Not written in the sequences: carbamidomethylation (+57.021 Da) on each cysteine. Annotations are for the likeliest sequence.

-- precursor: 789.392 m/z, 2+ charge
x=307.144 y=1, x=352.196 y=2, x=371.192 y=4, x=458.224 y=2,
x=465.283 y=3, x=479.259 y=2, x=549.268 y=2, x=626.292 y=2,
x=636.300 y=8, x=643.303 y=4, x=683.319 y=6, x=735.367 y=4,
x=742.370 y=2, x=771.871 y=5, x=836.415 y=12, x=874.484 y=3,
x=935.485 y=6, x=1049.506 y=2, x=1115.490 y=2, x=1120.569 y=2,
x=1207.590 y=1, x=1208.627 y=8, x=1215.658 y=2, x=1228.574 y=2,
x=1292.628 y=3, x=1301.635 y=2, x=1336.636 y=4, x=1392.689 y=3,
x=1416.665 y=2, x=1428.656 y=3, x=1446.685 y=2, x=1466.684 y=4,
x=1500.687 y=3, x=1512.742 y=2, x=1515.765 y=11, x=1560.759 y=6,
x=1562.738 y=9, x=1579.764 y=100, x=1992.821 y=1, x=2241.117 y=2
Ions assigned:
307.144 y2
549.268 y4
636.300 y5
735.367 y6
836.415 y7
935.485 y8
1120.569 y10
1207.590 y11
1336.636 y12
371.192 b3
458.224 b4
643.303 b6
742.370 b7
1446.685 y13-H2O
Proposed sequence: LQESGQVTVSELCK (almost certain)
Modified residues: only the fixed ones
Elemental formula: C65H112N18O25S
Monoisotopic mass: 1576.7767 Da
Bonds covered: 9 of 13
Source protein: E3 UFM1-protein ligase 1 (Ufl1, Q8CCJ3)
Position in protein: 131-144
Protein's organism: Mus musculus

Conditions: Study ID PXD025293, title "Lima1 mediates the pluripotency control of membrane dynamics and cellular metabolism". The sample was sourced from Mus musculus. Protease: trypsin. Mass spectrometer used: timsTOF Pro. Charge deconvolution was applied to those fragments whose charge was readable.